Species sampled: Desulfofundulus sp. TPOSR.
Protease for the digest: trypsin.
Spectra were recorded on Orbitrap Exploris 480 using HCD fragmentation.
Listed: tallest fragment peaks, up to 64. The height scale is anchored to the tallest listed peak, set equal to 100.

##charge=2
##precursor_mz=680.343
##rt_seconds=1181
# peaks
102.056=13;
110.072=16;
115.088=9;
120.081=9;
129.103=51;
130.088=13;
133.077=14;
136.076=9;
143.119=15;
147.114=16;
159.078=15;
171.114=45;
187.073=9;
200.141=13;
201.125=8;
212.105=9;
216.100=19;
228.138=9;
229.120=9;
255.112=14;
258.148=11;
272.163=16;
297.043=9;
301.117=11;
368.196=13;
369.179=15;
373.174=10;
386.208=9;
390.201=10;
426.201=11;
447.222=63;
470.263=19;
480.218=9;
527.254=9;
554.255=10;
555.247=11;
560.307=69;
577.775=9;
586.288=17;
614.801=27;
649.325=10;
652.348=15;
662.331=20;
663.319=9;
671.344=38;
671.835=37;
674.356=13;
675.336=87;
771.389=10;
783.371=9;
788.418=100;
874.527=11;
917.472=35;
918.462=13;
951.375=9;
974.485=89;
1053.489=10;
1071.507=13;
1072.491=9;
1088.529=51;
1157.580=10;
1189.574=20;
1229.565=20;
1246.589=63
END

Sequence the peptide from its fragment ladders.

A precursor at m/z 680.343 with charge 2+ means a neutral mass of 1358.671 Da.

From a start of water plus a proton (19.018), the y ions read from the C-terminal end:
y1 147.114: +128.096 = K
y3 390.201: +243.087 = possibly D + Q, or E + N, or G + W
y4 447.222: +57.021 = G
y5 560.307: +113.085 = L/I
y6 675.336: +115.029 = D
y7 788.418: +113.082 = L/I
y8 917.472: +129.054 = E
y9 974.485: +57.013 = G
y10 1088.529: +114.044 = N
y11 1189.574: +101.045 = T
y12 1246.589: +57.015 = G
Last y -> MH+ (whole peptide): 113.09 = L/I

b fragments, read from the N-terminus, starting with one proton (1.007):
b2 171.114: +170.107 = possibly A + V, or G + L/I
b3 272.163: +101.049 = T
b4 386.208: +114.045 = N

So far the sequence reads LGTNGELDLG<243.087>K, with masses in place of the unread parts. Leu and Ile weigh the same, so both are written L.

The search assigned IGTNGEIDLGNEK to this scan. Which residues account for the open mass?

243.087 = NE (calculated 243.086)
Peptide mass: 1358.668 Da (calculated).

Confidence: secure, 99%
Annotated peaks:
m/z 102.056: immonium E
m/z 129.103: y1-H2O
m/z 130.088: y1-NH3
m/z 143.119: a2
m/z 147.114: y1
m/z 159.078: internal GT
m/z 171.114: b2
m/z 187.073: internal GE
m/z 201.125: internal ID-CO
m/z 216.100: internal TN
m/z 229.120: internal ID
m/z 258.148: y2-H2O
m/z 272.163: b3
m/z 301.117: internal NGE
m/z 368.196: b4-H2O
m/z 369.179: b4-NH3
m/z 373.174: y3-NH3
m/z 386.208: b4
m/z 390.201: y3
m/z 426.201: b5-NH3
m/z 447.222: y4
m/z 554.255: b6-H2O
m/z 555.247: b6-NH3
m/z 560.307: y5
m/z 586.288: y11-H2O^2
m/z 614.801: y12-H2O^2
m/z 671.344: prec-H2O^2
m/z 671.835: prec-NH3^2
m/z 675.336: y6
m/z 771.389: y7-NH3
m/z 788.418: y7
m/z 917.472: y8
m/z 974.485: y9
m/z 1071.507: y10-NH3
m/z 1088.529: y10
m/z 1189.574: y11
m/z 1229.565: y12-NH3
m/z 1246.589: y12